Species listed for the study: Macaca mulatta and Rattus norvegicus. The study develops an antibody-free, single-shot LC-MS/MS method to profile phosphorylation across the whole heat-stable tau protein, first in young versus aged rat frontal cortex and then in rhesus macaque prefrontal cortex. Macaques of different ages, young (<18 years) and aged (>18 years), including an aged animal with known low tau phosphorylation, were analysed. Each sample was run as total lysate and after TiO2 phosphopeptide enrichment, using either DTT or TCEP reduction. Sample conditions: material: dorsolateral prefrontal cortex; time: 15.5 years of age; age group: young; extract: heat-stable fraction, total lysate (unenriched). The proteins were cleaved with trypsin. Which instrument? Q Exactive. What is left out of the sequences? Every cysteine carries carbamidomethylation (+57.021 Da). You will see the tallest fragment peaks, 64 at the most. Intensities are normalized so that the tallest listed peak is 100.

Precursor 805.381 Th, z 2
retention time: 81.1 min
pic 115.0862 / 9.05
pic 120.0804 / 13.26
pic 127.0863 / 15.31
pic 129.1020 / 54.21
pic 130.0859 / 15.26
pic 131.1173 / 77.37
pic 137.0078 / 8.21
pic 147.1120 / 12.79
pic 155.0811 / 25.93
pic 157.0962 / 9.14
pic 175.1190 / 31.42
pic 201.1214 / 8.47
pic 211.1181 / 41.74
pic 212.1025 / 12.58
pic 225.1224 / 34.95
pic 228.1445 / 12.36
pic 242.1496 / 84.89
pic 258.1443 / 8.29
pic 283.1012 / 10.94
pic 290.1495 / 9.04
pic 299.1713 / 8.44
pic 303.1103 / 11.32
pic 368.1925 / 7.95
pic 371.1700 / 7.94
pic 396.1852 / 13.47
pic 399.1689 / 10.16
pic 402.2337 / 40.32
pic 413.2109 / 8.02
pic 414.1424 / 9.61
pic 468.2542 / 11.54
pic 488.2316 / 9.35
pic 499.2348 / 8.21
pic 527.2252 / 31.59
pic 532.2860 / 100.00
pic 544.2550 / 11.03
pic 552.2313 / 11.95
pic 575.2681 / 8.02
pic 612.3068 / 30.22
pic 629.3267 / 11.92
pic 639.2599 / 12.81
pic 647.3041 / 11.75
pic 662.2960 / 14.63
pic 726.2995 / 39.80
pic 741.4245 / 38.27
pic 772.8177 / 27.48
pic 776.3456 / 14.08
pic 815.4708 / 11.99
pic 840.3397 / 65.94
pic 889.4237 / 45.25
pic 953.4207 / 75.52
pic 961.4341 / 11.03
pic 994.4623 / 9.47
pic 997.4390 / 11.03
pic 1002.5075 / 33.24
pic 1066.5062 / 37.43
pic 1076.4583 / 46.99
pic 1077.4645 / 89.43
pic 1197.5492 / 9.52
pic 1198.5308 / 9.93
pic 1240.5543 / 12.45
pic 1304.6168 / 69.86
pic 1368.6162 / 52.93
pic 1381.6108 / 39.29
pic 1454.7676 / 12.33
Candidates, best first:
1. LQGNMLLNSSM(+15.99)EEK (99%)
Formula: C65H112N18O25S2
Calculated mass: 1608.7487 Da
Matched intensity: 49%
Backbone bonds with an ion: 10 of 13
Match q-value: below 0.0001
Neutral mass: 1608.747 Da
Residues whose order the peaks leave open: L1-Q2, M11-E13
Explained peaks:
129.1020  y1-H2O
130.0859  y1-NH3
147.1120  y1
225.1224  b2-NH3
242.1496  b2
258.1443  y2-H2O
299.1713  b3
303.1103  internal GNM
396.1852  b4-NH3
413.2109  b4
488.2316  y4-CH4SO
527.2252  b5-NH3
544.2550  b5
552.2313  y4
575.2681  y5-CH4SO
639.2599  y5
647.3041  y11-H2O++
662.2960  y6-CH4SO
726.2995  y6
776.3456  y7-CH4SO
840.3397  y7
889.4237  y8-CH4SO
953.4207  y8
1002.5075  y9-CH4SO
1066.5062  y9
1197.5492  y10
1304.6168  y12-CH4SO
1368.6162  y12
Probably mixed in: ARPATDSFDDYPPR (2+), giving y1 175.1190, b2 228.1445, y4 532.2860, b6 612.3068, b9 961.4341, b10 1076.4583